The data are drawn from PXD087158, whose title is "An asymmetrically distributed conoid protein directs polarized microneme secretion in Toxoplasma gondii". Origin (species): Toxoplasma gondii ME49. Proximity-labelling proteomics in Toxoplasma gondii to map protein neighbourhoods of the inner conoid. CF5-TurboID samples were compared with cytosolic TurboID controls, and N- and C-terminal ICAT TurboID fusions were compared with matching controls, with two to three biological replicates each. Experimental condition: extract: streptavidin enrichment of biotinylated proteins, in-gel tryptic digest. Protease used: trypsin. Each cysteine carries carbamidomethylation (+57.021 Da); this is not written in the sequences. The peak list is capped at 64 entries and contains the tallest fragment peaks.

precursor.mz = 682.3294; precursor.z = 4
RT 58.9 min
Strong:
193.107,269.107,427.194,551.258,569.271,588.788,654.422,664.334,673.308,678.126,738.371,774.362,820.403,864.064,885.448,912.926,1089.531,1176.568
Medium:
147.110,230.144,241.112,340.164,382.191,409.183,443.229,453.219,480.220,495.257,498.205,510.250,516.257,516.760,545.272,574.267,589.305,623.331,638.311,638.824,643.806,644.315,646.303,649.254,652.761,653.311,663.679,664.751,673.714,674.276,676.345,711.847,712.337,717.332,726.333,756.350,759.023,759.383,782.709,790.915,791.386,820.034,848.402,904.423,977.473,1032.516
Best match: HMLAGYTKEDGTFVSGFFDKNSFK
ID confidence: very high
Alternative assignments: -
Mass error: +1.4 ppm | Species: Toxoplasma gondii | Observed mass: 2725.288 Da
Labelled peaks:
y1 147.11
a2 241.11
b2 269.11
b3 382.19
y7++ 443.23
y4 495.26
b5 510.25
b9++ 516.26
y8++ 516.76
y9++ 545.27
y10++ 588.79
b12-H2O++ 643.81
b6 673.31
y12++ 711.85
b13-H2O++ 717.33
b13++ 726.33
y6 738.37
b7-H2O 756.35
b7 774.36
b21+++ 782.71
y15++ 848.40
y7 885.45
y16-NH3++ 904.42
y16++ 912.93
y8 1032.52
y9 1089.53
y10 1176.57